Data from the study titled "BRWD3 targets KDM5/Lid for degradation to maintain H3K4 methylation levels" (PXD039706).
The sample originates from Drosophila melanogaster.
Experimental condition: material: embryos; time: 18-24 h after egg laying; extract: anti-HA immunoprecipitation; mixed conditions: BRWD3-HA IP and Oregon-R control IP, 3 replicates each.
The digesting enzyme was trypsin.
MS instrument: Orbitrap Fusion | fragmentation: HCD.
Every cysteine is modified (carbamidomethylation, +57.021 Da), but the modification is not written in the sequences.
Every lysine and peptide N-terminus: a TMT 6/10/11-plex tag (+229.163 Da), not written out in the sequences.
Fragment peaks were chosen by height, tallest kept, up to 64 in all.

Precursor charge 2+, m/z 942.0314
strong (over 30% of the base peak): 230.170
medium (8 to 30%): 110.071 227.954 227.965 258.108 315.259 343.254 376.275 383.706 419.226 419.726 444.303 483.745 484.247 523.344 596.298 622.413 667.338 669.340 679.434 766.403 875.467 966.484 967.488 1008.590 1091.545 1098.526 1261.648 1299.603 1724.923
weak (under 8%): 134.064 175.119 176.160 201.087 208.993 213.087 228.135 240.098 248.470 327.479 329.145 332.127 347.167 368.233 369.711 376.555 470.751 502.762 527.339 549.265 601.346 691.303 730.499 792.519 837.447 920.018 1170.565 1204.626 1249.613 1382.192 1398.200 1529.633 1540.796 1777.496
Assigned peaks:
230.17	intact tag
315.26	a1
343.25	b1
376.28	y1
444.30	b2
523.34	y2
527.34	b3-H2O
622.41	y3
679.43	y4
792.52	y5
875.47	b6
1008.59	y7
1091.55	b8
1204.63	b9
1261.65	b10
1540.80	y12
Hits:
1. ITTQSDSELGVFK (near certain, 99%)
Mods: only the fixed ones; Matched intensity: 43%; Bonds covered: 8 of 12; Residues whose order the peaks leave open: T3-D6, S7-E8